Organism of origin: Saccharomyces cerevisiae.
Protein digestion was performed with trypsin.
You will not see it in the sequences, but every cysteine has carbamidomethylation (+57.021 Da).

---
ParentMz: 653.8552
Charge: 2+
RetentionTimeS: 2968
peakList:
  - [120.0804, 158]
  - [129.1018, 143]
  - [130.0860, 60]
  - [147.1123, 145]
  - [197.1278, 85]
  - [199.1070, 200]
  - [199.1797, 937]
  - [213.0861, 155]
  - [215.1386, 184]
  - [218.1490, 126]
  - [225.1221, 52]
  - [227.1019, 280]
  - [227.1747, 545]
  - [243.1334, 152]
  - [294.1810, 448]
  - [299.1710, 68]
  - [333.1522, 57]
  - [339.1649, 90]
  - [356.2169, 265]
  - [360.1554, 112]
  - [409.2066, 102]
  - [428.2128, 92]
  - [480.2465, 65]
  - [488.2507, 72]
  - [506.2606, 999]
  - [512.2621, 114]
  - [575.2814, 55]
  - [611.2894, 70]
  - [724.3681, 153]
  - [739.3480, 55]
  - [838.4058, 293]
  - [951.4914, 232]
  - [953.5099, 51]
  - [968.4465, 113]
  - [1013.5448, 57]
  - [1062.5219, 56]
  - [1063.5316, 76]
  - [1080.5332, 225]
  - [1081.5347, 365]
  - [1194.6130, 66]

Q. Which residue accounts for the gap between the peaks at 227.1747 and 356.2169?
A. The gap equals 129.0422 and corresponds to glutamate (E), which has a residue mass of 129.0426.

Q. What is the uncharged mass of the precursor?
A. Subtract 1.00728 from the m/z and multiply the result by 2: 1305.696 Da.

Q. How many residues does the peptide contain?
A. The peptide is 11 residues long.

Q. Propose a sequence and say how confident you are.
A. LLEINAFPDFK
Confidence: 99%

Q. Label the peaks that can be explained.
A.
immonium F	120.08
y1-H2O	129.10
y1-NH3	130.09
y1	147.11
a2	199.18
internal-PD	213.09
internal-LE-CO	215.14
internal-LE-H2O	225.12
b2	227.17
internal-LE	243.13
y2	294.18
internal-INA	299.17
internal-NAF	333.15
b3	356.22
internal-FPD	360.16
y3	409.21
internal-EINA	428.21
y4-H2O	488.25
y4	506.26
y6	724.37
y7	838.41
y8	951.49
y9-H2O	1062.52
y9	1080.53

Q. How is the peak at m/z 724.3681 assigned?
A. The ion at m/z 724.3681 is y6, corresponding to the last 6 residues (AFPDFK), charge 1+.

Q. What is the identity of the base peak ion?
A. m/z 506.2606 is labelled y4, which refers to the last 4 residues (PDFK), charge 1+.

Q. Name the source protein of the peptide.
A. Probable tubulin--tyrosine ligase PBY1 (PBY1, P38254), residues 691 to 701.

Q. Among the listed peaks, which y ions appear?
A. y1, y2, y3, y4, y6, y7, y8 and y9.